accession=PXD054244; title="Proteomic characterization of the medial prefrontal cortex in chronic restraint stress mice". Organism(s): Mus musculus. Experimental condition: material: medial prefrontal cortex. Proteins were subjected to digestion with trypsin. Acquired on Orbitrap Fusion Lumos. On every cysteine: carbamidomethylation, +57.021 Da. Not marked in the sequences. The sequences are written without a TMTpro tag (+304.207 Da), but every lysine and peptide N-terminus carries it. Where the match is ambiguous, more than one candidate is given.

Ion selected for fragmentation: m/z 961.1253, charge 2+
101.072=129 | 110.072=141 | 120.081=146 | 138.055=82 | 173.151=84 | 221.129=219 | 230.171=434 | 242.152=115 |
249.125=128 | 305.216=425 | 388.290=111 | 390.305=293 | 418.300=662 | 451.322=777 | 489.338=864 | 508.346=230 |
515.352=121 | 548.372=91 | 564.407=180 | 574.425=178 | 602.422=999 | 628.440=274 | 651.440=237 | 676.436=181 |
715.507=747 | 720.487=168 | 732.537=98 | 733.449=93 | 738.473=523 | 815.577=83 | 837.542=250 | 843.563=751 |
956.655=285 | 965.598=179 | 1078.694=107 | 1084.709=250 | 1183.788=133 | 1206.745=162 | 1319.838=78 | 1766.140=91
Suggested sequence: LALIQLQVSSIK
ID confidence: very strong, 99%
PTMs: only the fixed ones
Error: +4.8 ppm
Intensity explained: 76%
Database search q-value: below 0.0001
Protein: Omega-amidase NIT2 (Nit2, Q9JHW2)
Residues whose order the peaks leave open: none
Peak annotations:
m/z 101.07: imm. Q
m/z 242.15: int(IQ)
m/z 305.22: tag ion
m/z 390.31: a1
m/z 418.30: b1
m/z 451.32: y1
m/z 489.34: b2
m/z 564.41: y2
m/z 574.43: a3
m/z 602.42: b3
m/z 651.44: y3
m/z 715.51: b4
m/z 738.47: y4
m/z 815.58: a5
m/z 837.54: y5
m/z 843.56: b5
m/z 956.66: b6
m/z 965.60: y6
m/z 1078.69: y7
m/z 1084.71: b7
m/z 1183.79: b8
m/z 1206.75: y8
m/z 1319.84: y9